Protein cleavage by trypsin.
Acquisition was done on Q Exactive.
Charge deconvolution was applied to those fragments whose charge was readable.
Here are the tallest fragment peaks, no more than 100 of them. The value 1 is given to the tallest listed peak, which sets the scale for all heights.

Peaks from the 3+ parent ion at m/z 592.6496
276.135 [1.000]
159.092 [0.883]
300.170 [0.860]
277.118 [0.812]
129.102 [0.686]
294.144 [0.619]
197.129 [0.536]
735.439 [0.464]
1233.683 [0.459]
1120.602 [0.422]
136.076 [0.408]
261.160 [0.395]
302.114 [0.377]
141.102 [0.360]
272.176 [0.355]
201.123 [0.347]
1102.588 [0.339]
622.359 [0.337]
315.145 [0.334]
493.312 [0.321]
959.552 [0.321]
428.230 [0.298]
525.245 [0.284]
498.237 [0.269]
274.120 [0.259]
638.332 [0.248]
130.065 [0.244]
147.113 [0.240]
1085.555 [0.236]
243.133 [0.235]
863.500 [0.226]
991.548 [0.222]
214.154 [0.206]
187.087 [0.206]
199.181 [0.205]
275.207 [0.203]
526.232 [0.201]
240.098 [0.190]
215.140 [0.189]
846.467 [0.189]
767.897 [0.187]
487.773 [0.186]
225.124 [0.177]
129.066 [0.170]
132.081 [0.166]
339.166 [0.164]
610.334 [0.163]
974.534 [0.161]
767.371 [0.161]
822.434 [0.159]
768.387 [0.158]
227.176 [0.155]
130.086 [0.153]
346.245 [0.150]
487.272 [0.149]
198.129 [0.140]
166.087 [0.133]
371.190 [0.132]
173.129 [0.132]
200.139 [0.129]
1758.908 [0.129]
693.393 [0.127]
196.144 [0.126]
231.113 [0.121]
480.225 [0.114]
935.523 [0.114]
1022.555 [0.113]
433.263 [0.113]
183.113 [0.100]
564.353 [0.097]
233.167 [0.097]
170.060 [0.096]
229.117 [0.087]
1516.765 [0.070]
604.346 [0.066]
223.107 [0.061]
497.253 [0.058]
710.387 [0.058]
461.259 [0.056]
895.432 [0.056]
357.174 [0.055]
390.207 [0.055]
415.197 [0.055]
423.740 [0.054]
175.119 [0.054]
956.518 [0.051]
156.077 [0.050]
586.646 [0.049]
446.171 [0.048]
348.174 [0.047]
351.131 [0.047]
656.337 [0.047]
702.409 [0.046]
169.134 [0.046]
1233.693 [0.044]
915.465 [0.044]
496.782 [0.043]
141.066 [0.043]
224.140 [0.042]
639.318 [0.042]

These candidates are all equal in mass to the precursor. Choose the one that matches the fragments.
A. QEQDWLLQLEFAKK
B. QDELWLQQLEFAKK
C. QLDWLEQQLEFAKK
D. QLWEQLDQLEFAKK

QLDWLEQQLEFAKK (C). Totals of matched b and y ions: 7 for A, 9 for B, 14 for C and 10 for D.

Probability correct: 99%
Interpreted peaks: 129.10 y1-H2O; 130.09 y1-NH3; 147.11 y1; 159.09 Imm-W; 214.15 a2; 224.14 b2-H2O; 225.12 b2-NH3; 275.21 y2; 339.17 b3-H2O; 346.25 y3; 357.17 b3; 371.19 int LEQ; 415.20 int LDW; 423.74 y7-NH3^2; 487.27 y8-H2O^2; 487.77 y8-NH3^2; 493.31 y4; 525.25 b4-H2O; 526.23 b4-NH3; 586.65 prec-H2O^3; 604.35 y5-H2O; 622.36 y5; 638.33 b5-H2O; 639.32 b5-NH3; 656.34 b5; 710.39 y11^2; 735.44 y6; 767.37 b6-H2O; 767.90 y12^2; 846.47 y7-NH3; 863.50 y7; 895.43 b7-H2O; 974.53 y8-NH3; 991.55 y8; 1102.59 y9-H2O; 1120.60 y9; 1233.68 y10; 1516.77 y12-H2O